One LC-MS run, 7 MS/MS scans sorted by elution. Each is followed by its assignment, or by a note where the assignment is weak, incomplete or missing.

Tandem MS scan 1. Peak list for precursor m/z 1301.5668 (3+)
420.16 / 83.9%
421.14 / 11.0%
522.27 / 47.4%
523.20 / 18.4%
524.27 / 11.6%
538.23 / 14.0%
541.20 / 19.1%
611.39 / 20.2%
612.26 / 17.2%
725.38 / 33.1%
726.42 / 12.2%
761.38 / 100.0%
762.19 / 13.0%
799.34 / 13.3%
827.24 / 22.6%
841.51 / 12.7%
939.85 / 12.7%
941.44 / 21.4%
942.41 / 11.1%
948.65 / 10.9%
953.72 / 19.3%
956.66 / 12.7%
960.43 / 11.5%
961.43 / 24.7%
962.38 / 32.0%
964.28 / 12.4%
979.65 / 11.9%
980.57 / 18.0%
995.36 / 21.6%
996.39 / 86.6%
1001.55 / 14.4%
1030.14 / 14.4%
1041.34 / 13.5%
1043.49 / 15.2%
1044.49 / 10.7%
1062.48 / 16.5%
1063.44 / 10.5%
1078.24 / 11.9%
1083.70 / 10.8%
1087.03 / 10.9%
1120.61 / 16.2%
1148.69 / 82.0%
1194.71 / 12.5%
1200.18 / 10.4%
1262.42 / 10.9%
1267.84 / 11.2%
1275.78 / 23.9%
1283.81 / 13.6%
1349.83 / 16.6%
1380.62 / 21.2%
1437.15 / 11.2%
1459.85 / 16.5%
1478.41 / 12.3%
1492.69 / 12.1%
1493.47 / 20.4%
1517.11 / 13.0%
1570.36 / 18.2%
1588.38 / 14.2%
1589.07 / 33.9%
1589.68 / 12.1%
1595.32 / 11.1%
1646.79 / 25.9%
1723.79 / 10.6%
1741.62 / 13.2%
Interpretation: GQHESRSHQSSYGQHGSGSSQSSGYGQHGSSSGQTFGF at M+3, 55%
Marked peaks:
420.16 / 83.9% none
421.14 / 11.0% none
522.27 / 47.4% b5-17
523.20 / 18.4% b5-17 isotope
524.27 / 11.6% none
538.23 / 14.0% none
541.20 / 19.1% none
611.39 / 20.2% b11(2+)
612.26 / 17.2% none
725.38 / 33.1% y7-18
726.42 / 12.2% y7-18 isotope
761.38 / 100.0% none
762.19 / 13.0% none
799.34 / 13.3% none
827.24 / 22.6% none
841.51 / 12.7% none
939.85 / 12.7% none
941.44 / 21.4% none
942.41 / 11.1% none
948.65 / 10.9% none
953.72 / 19.3% y19(2+)
956.66 / 12.7% none
960.43 / 11.5% none
961.43 / 24.7% none
962.38 / 32.0% none
964.28 / 12.4% none
979.65 / 11.9% none
980.57 / 18.0% none
995.36 / 21.6% b29(3+)
996.39 / 86.6% none
1001.55 / 14.4% none
1030.14 / 14.4% none
1041.34 / 13.5% b20(2+)
1043.49 / 15.2% none
1044.49 / 10.7% none
1062.48 / 16.5% none
1063.44 / 10.5% none
1078.24 / 11.9% none
1083.70 / 10.8% none
1087.03 / 10.9% none
1120.61 / 16.2% none
1148.69 / 82.0% b22(2+)
1194.71 / 12.5% none
1200.18 / 10.4% none
1262.42 / 10.9% none
1267.84 / 11.2% none
1275.78 / 23.9% none
1283.81 / 13.6% none
1349.83 / 16.6% none
1380.62 / 21.2% none
1437.15 / 11.2% none
1459.85 / 16.5% y14
1478.41 / 12.3% none
1492.69 / 12.1% none
1493.47 / 20.4% none
1517.11 / 13.0% none
1570.36 / 18.2% b31-18(2+)
1588.38 / 14.2% none
1589.07 / 33.9% none
1589.68 / 12.1% none
1595.32 / 11.1% none
1646.79 / 25.9% none
1723.79 / 10.6% none
1741.62 / 13.2% none

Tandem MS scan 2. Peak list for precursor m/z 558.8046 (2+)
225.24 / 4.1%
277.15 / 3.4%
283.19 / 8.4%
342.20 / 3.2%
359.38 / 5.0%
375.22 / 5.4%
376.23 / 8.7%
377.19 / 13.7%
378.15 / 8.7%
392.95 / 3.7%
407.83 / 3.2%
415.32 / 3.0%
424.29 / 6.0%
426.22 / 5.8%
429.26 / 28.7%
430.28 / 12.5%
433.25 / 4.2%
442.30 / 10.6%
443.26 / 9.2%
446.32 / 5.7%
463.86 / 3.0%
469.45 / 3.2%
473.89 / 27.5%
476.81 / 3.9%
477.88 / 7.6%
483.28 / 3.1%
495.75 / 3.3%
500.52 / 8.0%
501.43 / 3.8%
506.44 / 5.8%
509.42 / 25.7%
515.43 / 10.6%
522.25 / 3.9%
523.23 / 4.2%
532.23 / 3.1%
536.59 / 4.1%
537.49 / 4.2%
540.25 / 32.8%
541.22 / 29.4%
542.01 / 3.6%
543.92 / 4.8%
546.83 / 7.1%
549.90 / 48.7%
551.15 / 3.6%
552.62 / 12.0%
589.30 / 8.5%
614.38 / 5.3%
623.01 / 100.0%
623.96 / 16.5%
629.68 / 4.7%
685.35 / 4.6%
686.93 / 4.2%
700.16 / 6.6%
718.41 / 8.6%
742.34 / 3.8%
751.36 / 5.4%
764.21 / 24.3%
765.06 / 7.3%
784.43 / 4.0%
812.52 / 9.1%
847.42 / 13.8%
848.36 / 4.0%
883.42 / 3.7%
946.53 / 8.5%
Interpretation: VAVEERKAAGS, 99%
Molecular formula: C46H81N15O17 | Calculated monoisotopic mass: 1115.5935 Da | Error: +1.0 ppm | Order taken from the database: A9-S11
Marked peaks:
225.24 / 4.1% none
277.15 / 3.4% none
283.19 / 8.4% none
342.20 / 3.2% none
359.38 / 5.0% none
375.22 / 5.4% none
376.23 / 8.7% none
377.19 / 13.7% none
378.15 / 8.7% none
392.95 / 3.7% none
407.83 / 3.2% none
415.32 / 3.0% none
424.29 / 6.0% none
426.22 / 5.8% none
429.26 / 28.7% none
430.28 / 12.5% none
433.25 / 4.2% y5
442.30 / 10.6% b8(2+)
443.26 / 9.2% none
446.32 / 5.7% none
463.86 / 3.0% none
469.45 / 3.2% none
473.89 / 27.5% y9(2+)
476.81 / 3.9% none
477.88 / 7.6% none
483.28 / 3.1% none
495.75 / 3.3% none
500.52 / 8.0% none
501.43 / 3.8% none
506.44 / 5.8% none
509.42 / 25.7% y10(2+)
515.43 / 10.6% none
522.25 / 3.9% none
523.23 / 4.2% none
532.23 / 3.1% none
536.59 / 4.1% none
537.49 / 4.2% none
540.25 / 32.8% none
541.22 / 29.4% none
542.01 / 3.6% none
543.92 / 4.8% none
546.83 / 7.1% none
549.90 / 48.7% prec-18(2+)
551.15 / 3.6% none
552.62 / 12.0% none
589.30 / 8.5% y6
614.38 / 5.3% none
623.01 / 100.0% none
623.96 / 16.5% none
629.68 / 4.7% none
685.35 / 4.6% none
686.93 / 4.2% none
700.16 / 6.6% none
718.41 / 8.6% y7
742.34 / 3.8% none
751.36 / 5.4% none
764.21 / 24.3% none
765.06 / 7.3% none
784.43 / 4.0% none
812.52 / 9.1% b7
847.42 / 13.8% y8
848.36 / 4.0% y8 isotope
883.42 / 3.7% b8
946.53 / 8.5% y9

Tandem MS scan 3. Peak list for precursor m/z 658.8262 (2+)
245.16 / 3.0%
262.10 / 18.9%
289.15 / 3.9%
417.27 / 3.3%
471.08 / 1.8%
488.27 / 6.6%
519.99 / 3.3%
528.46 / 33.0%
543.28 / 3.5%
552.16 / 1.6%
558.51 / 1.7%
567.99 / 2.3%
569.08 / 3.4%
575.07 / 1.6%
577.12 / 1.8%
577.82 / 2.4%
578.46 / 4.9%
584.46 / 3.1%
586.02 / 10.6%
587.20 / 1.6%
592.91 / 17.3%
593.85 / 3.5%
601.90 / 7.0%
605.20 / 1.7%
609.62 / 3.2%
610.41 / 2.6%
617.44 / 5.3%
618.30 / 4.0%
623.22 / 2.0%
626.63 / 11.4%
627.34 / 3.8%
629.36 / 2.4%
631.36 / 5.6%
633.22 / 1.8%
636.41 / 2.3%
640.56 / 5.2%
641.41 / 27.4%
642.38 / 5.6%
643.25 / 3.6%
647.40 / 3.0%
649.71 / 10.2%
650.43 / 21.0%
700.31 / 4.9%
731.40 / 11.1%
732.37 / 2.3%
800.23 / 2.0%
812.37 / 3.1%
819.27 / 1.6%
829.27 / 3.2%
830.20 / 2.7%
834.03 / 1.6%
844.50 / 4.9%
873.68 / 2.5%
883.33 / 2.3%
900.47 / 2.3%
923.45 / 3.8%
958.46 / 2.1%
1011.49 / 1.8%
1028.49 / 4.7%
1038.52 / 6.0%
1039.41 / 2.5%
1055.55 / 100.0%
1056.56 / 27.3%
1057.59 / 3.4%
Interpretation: KDRQDGEEVLQ, 99%
Molecular formula: C53H89N17O22 | Calculated monoisotopic mass: 1315.6368 Da | Error: +0.8 ppm | Order taken from the database: K1-Q4, D5-G6, V9-Q11
Marked peaks:
245.16 / 3.0% none
262.10 / 18.9% none
289.15 / 3.9% none
417.27 / 3.3% none
471.08 / 1.8% none
488.27 / 6.6% y4
519.99 / 3.3% none
528.46 / 33.0% b4
543.28 / 3.5% none
552.16 / 1.6% none
558.51 / 1.7% none
567.99 / 2.3% none
569.08 / 3.4% none
575.07 / 1.6% none
577.12 / 1.8% none
577.82 / 2.4% none
578.46 / 4.9% none
584.46 / 3.1% none
586.02 / 10.6% b10(2+) or y10-18(2+)
587.20 / 1.6% none
592.91 / 17.3% none
593.85 / 3.5% none
601.90 / 7.0% none
605.20 / 1.7% none
609.62 / 3.2% none
610.41 / 2.6% none
617.44 / 5.3% y5
618.30 / 4.0% none
623.22 / 2.0% none
626.63 / 11.4% none
627.34 / 3.8% none
629.36 / 2.4% none
631.36 / 5.6% none
633.22 / 1.8% none
636.41 / 2.3% none
640.56 / 5.2% none
641.41 / 27.4% none
642.38 / 5.6% none
643.25 / 3.6% none
647.40 / 3.0% none
649.71 / 10.2% prec-18(2+)
650.43 / 21.0% none
700.31 / 4.9% b6
731.40 / 11.1% none
732.37 / 2.3% none
800.23 / 2.0% none
812.37 / 3.1% b7-17
819.27 / 1.6% none
829.27 / 3.2% none
830.20 / 2.7% none
834.03 / 1.6% none
844.50 / 4.9% none
873.68 / 2.5% none
883.33 / 2.3% none
900.47 / 2.3% y8-17
923.45 / 3.8% none
958.46 / 2.1% b8
1011.49 / 1.8% none
1028.49 / 4.7% none
1038.52 / 6.0% none
1039.41 / 2.5% none
1055.55 / 100.0% y9-18
1056.56 / 27.3% y9-18 isotope
1057.59 / 3.4% none

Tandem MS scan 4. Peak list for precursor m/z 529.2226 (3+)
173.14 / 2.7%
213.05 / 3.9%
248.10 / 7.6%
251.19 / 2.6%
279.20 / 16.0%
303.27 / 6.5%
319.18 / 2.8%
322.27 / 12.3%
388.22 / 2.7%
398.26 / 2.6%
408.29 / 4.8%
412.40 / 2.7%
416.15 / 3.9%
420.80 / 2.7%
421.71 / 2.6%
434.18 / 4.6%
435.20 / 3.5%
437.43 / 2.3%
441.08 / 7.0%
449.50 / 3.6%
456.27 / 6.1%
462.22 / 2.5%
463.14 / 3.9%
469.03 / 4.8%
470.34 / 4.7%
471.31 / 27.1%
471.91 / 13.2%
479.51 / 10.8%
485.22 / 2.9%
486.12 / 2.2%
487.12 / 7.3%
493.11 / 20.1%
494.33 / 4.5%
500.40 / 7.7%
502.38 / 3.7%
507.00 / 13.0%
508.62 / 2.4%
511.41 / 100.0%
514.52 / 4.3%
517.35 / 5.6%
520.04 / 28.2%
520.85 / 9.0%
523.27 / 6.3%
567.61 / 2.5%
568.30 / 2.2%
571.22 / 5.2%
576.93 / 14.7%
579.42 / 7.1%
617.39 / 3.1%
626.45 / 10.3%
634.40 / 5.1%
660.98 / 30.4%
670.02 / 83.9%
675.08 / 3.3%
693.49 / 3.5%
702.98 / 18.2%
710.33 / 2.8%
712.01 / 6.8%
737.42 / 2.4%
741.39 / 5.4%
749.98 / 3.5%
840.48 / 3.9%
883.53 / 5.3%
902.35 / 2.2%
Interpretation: SC[+57.0215]SVMHEALHN[+0.9840]HY, 98%
Molecular formula: C66H96N20O22S2 | Calculated monoisotopic mass: 1584.6449 Da | Error: +0.6 ppm | Order taken from the database: V4-M5, H6-A8, H10-N11
Marked peaks:
173.14 / 2.7% none
213.05 / 3.9% none
248.10 / 7.6% b2
251.19 / 2.6% none
279.20 / 16.0% none
303.27 / 6.5% none
319.18 / 2.8% y2
322.27 / 12.3% none
388.22 / 2.7% none
398.26 / 2.6% none
408.29 / 4.8% none
412.40 / 2.7% none
416.15 / 3.9% none
420.80 / 2.7% none
421.71 / 2.6% none
434.18 / 4.6% none
435.20 / 3.5% none
437.43 / 2.3% none
441.08 / 7.0% none
449.50 / 3.6% none
456.27 / 6.1% none
462.22 / 2.5% none
463.14 / 3.9% none
469.03 / 4.8% none
470.34 / 4.7% none
471.31 / 27.1% none
471.91 / 13.2% none
479.51 / 10.8% none
485.22 / 2.9% none
486.12 / 2.2% none
487.12 / 7.3% none
493.11 / 20.1% none
494.33 / 4.5% none
500.40 / 7.7% none
502.38 / 3.7% none
507.00 / 13.0% none
508.62 / 2.4% none
511.41 / 100.0% y8(2+)
514.52 / 4.3% none
517.35 / 5.6% none
520.04 / 28.2% none
520.85 / 9.0% none
523.27 / 6.3% none
567.61 / 2.5% none
568.30 / 2.2% none
571.22 / 5.2% y4
576.93 / 14.7% y9(2+) or b10(2+)
579.42 / 7.1% none
617.39 / 3.1% none
626.45 / 10.3% y10(2+)
634.40 / 5.1% none
660.98 / 30.4% y11-18(2+)
670.02 / 83.9% y11(2+)
675.08 / 3.3% none
693.49 / 3.5% none
702.98 / 18.2% b12(2+)
710.33 / 2.8% none
712.01 / 6.8% none
737.42 / 2.4% none
741.39 / 5.4% none
749.98 / 3.5% y12(2+)
840.48 / 3.9% none
883.53 / 5.3% none
902.35 / 2.2% b8

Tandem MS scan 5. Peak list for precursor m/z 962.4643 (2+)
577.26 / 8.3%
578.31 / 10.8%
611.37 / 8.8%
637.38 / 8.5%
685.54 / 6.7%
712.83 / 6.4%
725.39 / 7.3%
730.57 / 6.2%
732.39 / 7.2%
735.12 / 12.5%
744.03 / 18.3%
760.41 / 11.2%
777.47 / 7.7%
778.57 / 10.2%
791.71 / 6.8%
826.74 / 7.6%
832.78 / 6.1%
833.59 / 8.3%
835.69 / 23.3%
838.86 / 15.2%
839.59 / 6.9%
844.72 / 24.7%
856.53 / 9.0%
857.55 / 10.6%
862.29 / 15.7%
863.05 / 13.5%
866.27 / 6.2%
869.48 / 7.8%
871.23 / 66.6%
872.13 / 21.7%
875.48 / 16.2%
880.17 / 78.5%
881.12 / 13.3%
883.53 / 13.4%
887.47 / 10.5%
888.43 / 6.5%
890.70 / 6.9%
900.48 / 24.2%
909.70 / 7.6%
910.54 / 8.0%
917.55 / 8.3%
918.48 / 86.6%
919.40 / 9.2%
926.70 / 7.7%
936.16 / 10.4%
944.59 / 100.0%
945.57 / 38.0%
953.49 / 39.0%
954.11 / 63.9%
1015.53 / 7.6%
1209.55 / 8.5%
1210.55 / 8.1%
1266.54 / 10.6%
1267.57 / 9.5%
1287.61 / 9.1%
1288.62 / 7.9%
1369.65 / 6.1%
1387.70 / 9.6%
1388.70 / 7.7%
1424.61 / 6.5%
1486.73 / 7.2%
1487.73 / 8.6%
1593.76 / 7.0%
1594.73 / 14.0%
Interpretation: EKELHHLQEQN[+0.9840]VSNAF, 80%; alternatively EKELHHLQEQ[+0.9840]NVSNAF, 15%
The site of the modification is ambiguous.
Marked peaks, assuming the first:
577.26 / 8.3% none
578.31 / 10.8% none
611.37 / 8.8% none
637.38 / 8.5% b5
685.54 / 6.7% none
712.83 / 6.4% y12(2+)
725.39 / 7.3% none
730.57 / 6.2% none
732.39 / 7.2% none
735.12 / 12.5% none
744.03 / 18.3% b12(2+)
760.41 / 11.2% none
777.47 / 7.7% none
778.57 / 10.2% none
791.71 / 6.8% none
826.74 / 7.6% none
832.78 / 6.1% none
833.59 / 8.3% none
835.69 / 23.3% none
838.86 / 15.2% none
839.59 / 6.9% none
844.72 / 24.7% none
856.53 / 9.0% none
857.55 / 10.6% none
862.29 / 15.7% none
863.05 / 13.5% none
866.27 / 6.2% none
869.48 / 7.8% b7-18
871.23 / 66.6% none
872.13 / 21.7% none
875.48 / 16.2% none
880.17 / 78.5% b15(2+)
881.12 / 13.3% none
883.53 / 13.4% none
887.47 / 10.5% b7
888.43 / 6.5% b7 isotope
890.70 / 6.9% none
900.48 / 24.2% none
909.70 / 7.6% none
910.54 / 8.0% none
917.55 / 8.3% none
918.48 / 86.6% none
919.40 / 9.2% none
926.70 / 7.7% none
936.16 / 10.4% none
944.59 / 100.0% none
945.57 / 38.0% none
953.49 / 39.0% prec-18(2+)
954.11 / 63.9% none
1015.53 / 7.6% b8
1209.55 / 8.5% none
1210.55 / 8.1% none
1266.54 / 10.6% none
1267.57 / 9.5% none
1287.61 / 9.1% y11
1288.62 / 7.9% y11 isotope
1369.65 / 6.1% b11-18
1387.70 / 9.6% b11
1388.70 / 7.7% b11 isotope
1424.61 / 6.5% y12
1486.73 / 7.2% b12
1487.73 / 8.6% none
1593.76 / 7.0% none
1594.73 / 14.0% none

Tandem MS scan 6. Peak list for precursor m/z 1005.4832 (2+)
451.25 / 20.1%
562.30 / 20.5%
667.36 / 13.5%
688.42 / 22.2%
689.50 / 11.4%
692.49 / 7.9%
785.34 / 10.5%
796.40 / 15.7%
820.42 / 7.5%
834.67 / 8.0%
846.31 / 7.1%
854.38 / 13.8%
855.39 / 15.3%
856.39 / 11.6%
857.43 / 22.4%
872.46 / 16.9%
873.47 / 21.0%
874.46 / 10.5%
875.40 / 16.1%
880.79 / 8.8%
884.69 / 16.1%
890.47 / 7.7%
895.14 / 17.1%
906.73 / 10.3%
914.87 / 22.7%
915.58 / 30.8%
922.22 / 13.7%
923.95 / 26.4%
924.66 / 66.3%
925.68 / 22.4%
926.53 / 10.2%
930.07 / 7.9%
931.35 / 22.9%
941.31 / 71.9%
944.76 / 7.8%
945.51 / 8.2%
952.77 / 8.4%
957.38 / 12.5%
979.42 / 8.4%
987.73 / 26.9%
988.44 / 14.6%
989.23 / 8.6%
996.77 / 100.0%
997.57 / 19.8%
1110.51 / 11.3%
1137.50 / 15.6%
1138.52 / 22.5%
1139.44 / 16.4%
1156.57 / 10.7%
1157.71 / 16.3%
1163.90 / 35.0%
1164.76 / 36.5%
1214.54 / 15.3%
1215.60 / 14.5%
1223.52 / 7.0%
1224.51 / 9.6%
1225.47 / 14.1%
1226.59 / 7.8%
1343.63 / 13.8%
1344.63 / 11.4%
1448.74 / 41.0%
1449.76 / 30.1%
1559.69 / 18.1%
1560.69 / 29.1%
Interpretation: ERFEPQINAEESEIRY, 99%
Molecular formula: C87H132N24O31 | Calculated monoisotopic mass: 2008.9490 Da | Error: +1.4 ppm | Order taken from the database: R2-E4, P5-Q6, N8-E10, S12-E13, I14-Y16
Marked peaks:
451.25 / 20.1% y3
562.30 / 20.5% b4
667.36 / 13.5% y5
688.42 / 22.2% none
689.50 / 11.4% none
692.49 / 7.9% none
785.34 / 10.5% none
796.40 / 15.7% y6
820.42 / 7.5% none
834.67 / 8.0% none
846.31 / 7.1% none
854.38 / 13.8% none
855.39 / 15.3% none
856.39 / 11.6% none
857.43 / 22.4% none
872.46 / 16.9% a7
873.47 / 21.0% none
874.46 / 10.5% none
875.40 / 16.1% none
880.79 / 8.8% none
884.69 / 16.1% none
890.47 / 7.7% none
895.14 / 17.1% none
906.73 / 10.3% none
914.87 / 22.7% none
915.58 / 30.8% none
922.22 / 13.7% none
923.95 / 26.4% none
924.66 / 66.3% none
925.68 / 22.4% none
926.53 / 10.2% none
930.07 / 7.9% none
931.35 / 22.9% none
941.31 / 71.9% y15(2+)
944.76 / 7.8% none
945.51 / 8.2% none
952.77 / 8.4% none
957.38 / 12.5% none
979.42 / 8.4% y8-17
987.73 / 26.9% none
988.44 / 14.6% none
989.23 / 8.6% none
996.77 / 100.0% prec-18(2+)
997.57 / 19.8% none
1110.51 / 11.3% y9
1137.50 / 15.6% none
1138.52 / 22.5% none
1139.44 / 16.4% none
1156.57 / 10.7% none
1157.71 / 16.3% none
1163.90 / 35.0% none
1164.76 / 36.5% none
1214.54 / 15.3% b10
1215.60 / 14.5% b10 isotope
1223.52 / 7.0% y10
1224.51 / 9.6% none
1225.47 / 14.1% none
1226.59 / 7.8% none
1343.63 / 13.8% b11
1344.63 / 11.4% b11 isotope
1448.74 / 41.0% y12
1449.76 / 30.1% y12 isotope
1559.69 / 18.1% b13
1560.69 / 29.1% none

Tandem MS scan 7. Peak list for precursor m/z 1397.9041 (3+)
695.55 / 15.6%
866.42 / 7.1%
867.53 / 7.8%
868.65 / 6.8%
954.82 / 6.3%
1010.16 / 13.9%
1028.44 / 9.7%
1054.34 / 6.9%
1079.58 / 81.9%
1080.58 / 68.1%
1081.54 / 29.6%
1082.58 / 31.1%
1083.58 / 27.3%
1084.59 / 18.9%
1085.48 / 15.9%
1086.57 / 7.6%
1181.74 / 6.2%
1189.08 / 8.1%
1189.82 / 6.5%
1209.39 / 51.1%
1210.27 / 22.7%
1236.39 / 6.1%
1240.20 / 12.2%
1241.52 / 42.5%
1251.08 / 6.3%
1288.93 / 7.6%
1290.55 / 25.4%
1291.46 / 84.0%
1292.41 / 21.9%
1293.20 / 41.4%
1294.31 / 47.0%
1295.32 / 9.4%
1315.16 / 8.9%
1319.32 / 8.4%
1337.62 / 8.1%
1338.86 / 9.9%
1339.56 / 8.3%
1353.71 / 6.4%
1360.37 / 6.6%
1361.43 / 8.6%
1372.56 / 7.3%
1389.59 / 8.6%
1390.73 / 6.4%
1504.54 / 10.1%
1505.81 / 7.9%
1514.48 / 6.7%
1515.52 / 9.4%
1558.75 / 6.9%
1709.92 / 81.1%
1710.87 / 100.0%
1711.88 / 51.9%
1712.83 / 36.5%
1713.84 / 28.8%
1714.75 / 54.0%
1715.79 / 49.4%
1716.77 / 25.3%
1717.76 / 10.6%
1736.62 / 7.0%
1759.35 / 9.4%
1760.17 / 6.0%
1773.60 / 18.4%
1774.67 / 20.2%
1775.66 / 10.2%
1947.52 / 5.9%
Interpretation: HC[+57.0215]EC[+57.0215]SPGSC[+57.0215]GPGLDC[+57.0215]VPEGDALVC[+57.0215]ADPC[+57.0215]QAHRTLDEY at M+2, 90%
Molecular formula: C168H257N51O63S6 | Calculated monoisotopic mass: 4188.6799 Da | Order taken from the database: H1-P6, G7-D14, C15-V16, P17-D20, A21-A25, P27-D35, E36-Y37
Marked peaks:
695.55 / 15.6% y11(2+)
866.42 / 7.1% none
867.53 / 7.8% none
868.65 / 6.8% none
954.82 / 6.3% none
1010.16 / 13.9% y17(2+)
1028.44 / 9.7% none
1054.34 / 6.9% none
1079.58 / 81.9% none
1080.58 / 68.1% none
1081.54 / 29.6% none
1082.58 / 31.1% none
1083.58 / 27.3% none
1084.59 / 18.9% none
1085.48 / 15.9% none
1086.57 / 7.6% none
1181.74 / 6.2% none
1189.08 / 8.1% none
1189.82 / 6.5% none
1209.39 / 51.1% y21(2+)
1210.27 / 22.7% none
1236.39 / 6.1% none
1240.20 / 12.2% none
1241.52 / 42.5% none
1251.08 / 6.3% none
1288.93 / 7.6% none
1290.55 / 25.4% none
1291.46 / 84.0% none
1292.41 / 21.9% none
1293.20 / 41.4% none
1294.31 / 47.0% b35(3+)
1295.32 / 9.4% none
1315.16 / 8.9% none
1319.32 / 8.4% none
1337.62 / 8.1% none
1338.86 / 9.9% y23(2+)
1339.56 / 8.3% none
1353.71 / 6.4% none
1360.37 / 6.6% none
1361.43 / 8.6% none
1372.56 / 7.3% y11-17
1389.59 / 8.6% y11
1390.73 / 6.4% y11 isotope
1504.54 / 10.1% y12
1505.81 / 7.9% none
1514.48 / 6.7% b14
1515.52 / 9.4% none
1558.75 / 6.9% none
1709.92 / 81.1% y31(2+)
1710.87 / 100.0% none
1711.88 / 51.9% none
1712.83 / 36.5% none
1713.84 / 28.8% none
1714.75 / 54.0% none
1715.79 / 49.4% none
1716.77 / 25.3% none
1717.76 / 10.6% none
1736.62 / 7.0% none
1759.35 / 9.4% none
1760.17 / 6.0% none
1773.60 / 18.4% b16
1774.67 / 20.2% b16 isotope
1775.66 / 10.2% none
1947.52 / 5.9% none

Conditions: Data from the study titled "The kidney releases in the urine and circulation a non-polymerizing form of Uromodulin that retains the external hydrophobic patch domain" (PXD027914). Sample source (organism): Homo sapiens. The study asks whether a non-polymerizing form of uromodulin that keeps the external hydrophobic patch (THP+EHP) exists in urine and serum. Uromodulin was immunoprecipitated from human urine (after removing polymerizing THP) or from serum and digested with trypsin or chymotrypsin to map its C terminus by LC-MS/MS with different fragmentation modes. Recorded for this sample: method: Orbitrap Fusion Lumos, chymotrypsin digest, CID. Protease for the digest: chymotrypsin. The fragmentation method was CID. MS2 resolution: low (0.5 m/z tolerance).